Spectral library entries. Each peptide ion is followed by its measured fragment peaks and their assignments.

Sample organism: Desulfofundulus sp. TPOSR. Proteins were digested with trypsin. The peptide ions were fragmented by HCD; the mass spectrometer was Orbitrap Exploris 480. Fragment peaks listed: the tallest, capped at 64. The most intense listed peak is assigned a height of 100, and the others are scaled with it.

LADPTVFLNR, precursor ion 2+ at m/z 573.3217
102.056 : 2, 106.838 : 2, 110.072 : 1, 120.081 : 5 imm F, 129.103 : 4
157.134 : 27 a2, 157.150 : 1, 171.114 : 5 PT-CO internal, 173.130 : 2 TV-CO internal, 175.119 : 7 y1
181.097 : 5 PT-H2O internal, 183.113 : 2 TV-H2O internal, 185.095 : 5, 185.129 : 27 b2, 185.165 : 2
197.129 : 2, 199.108 : 7 PT internal, 201.124 : 2 TV internal, 213.088 : 4 DP internal, 228.172 : 2
272.138 : 2 y2-NH3, 280.166 : 4 PTV-H2O internal, 289.163 : 5 y2, 296.126 : 6 DPT-H2O internal, 298.179 : 3 PTV internal
300.156 : 21 b3, 314.134 : 7 DPT internal, 323.101 : 2, 330.713 : 2, 366.216 : 2 y6-H2O 2+
385.216 : 2, 395.193 : 5, 402.247 : 10 y3, 413.203 : 2 DPTV internal, 414.741 : 2 y7-H2O 2+
415.237 : 2 y7-NH3 2+, 423.747 : 37 y7 2+, 445.246 : 3 PTVF internal, 463.741 : 2, 472.255 : 3 y8-H2O 2+
477.292 : 7, 481.262 : 2 y8 2+, 515.300 : 2, 532.291 : 2 y4-NH3, 549.316 : 52 y4
555.304 : 3, 564.308 : 2, 575.335 : 2, 626.869 : 3, 648.385 : 32 y5
688.415 : 3, 689.418 : 3, 731.425 : 2 y6-H2O, 749.434 : 32 y6, 759.402 : 5
787.486 : 4, 802.449 : 2, 828.473 : 5 y7-H2O, 846.486 : 100 y7, 916.528 : 2
944.488 : 2 y8-NH3, 961.513 : 36 y8, 1032.552 : 16 y9, 1042.531 : 2
Probability correct: 99%